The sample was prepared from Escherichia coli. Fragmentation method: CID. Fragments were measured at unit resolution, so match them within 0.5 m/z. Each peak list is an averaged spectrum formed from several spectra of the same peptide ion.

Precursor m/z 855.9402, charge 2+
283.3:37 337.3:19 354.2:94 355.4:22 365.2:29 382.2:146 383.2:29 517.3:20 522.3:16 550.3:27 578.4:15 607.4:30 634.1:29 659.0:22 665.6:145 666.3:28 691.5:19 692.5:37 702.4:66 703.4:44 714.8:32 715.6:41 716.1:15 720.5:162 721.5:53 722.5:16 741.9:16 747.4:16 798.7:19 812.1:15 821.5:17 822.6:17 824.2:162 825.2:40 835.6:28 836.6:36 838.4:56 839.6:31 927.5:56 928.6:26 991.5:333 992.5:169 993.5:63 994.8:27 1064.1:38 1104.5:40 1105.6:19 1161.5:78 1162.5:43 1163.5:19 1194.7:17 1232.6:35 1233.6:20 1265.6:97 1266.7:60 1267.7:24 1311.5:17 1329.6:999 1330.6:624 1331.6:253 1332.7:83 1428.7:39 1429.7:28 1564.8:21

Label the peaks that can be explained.
m/z 354.2: a4
m/z 365.2: b4-NH3
m/z 382.2: b4
m/z 383.2: b4 13C
m/z 517.3: y4
m/z 550.3: b6
m/z 607.4: b7
m/z 665.6: y12++
m/z 702.4: b8-H2O
m/z 714.8: y13++
m/z 720.5: b8
m/z 721.5: b8 13C
m/z 747.4: y6
m/z 991.5: y8
m/z 992.5: y8 13C
m/z 1104.5: y9
m/z 1105.6: y9 13C
m/z 1161.5: y10
m/z 1162.5: y10 13C
m/z 1232.6: y11
m/z 1233.6: y11 13C
m/z 1329.6: y12
m/z 1330.6: y12 13C
m/z 1428.7: y13
m/z 1429.7: y13 13C
m/z 1564.8: b15

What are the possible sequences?
GPQVPAGLPM[Oxidation]TEEQLK, probability 0.99

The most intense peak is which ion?
m/z 1329.6 is labelled y12, which refers to the last 12 residues (PAGLPMTEEQLK), charge 1+.

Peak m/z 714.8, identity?
That's y13++ at m/z 714.8, in other words the last 13 residues (VPAGLPMTEEQLK), charge 2+.

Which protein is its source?
Ribosomal RNA small subunit methyltransferase H (rsmH, P60390), residues 259 to 274.

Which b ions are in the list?
b4, b6, b7, b8 and b15.